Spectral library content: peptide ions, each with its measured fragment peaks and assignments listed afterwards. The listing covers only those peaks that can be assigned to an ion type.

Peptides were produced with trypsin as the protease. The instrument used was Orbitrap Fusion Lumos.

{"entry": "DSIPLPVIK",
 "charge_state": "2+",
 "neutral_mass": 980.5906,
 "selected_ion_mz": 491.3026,
 "x": [129.102, 130.086, 147.113, 169.133, 175.071, 183.149, 185.055, 197.128, 203.066, 211.144, 242.185, 260.197, 288.154, 298.139, 308.198, 310.211, 359.263, 407.264, 456.317, 520.349, 569.403, 666.453, 779.540],
 "height": [132, 108, 328, 421, 785, 843, 514, 1229, 1016, 1012, 205, 1017, 160, 1155, 534, 1323, 170, 1590, 7001, 931, 564, 9999, 355],
 "ann": ["y1-H2O+", "y1-NH3+", "y1+", "PV-CO internal", "a2+", "IP-CO internal", "b2-H2O+", "PV internal", "b2+", "IP internal", "y2-H2O+", "y2+", "a3+", "b3-H2O+", "PLP internal", "LPV internal", "y3+", "PLPV internal", "y4+", "PLPVI internal", "y5+", "y6+", "y7+"]}
ID confidence: 99%